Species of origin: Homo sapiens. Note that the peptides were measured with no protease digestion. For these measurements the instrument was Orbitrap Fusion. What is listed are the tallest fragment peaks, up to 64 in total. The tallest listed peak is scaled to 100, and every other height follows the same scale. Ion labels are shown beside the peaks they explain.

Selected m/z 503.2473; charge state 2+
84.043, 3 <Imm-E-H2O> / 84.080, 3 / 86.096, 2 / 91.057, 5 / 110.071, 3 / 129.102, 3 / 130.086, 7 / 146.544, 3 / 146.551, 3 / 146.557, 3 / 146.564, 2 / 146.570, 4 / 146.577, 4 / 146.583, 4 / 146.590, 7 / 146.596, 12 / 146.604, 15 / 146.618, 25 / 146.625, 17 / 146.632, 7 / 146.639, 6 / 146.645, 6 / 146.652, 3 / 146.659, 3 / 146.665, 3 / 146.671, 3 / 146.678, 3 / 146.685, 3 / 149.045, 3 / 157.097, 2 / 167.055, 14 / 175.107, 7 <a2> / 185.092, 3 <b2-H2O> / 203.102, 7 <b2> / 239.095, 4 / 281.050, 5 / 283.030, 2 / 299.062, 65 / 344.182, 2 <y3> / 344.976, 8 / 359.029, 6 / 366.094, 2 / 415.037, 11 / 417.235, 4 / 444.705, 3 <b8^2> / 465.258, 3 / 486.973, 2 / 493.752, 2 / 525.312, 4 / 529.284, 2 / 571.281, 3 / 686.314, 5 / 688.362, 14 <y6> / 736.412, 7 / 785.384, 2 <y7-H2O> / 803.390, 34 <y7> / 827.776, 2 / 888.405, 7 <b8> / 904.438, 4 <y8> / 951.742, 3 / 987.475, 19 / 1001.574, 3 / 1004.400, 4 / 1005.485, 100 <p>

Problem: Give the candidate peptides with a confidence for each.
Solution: TTDSRTPEV (confidence 99%)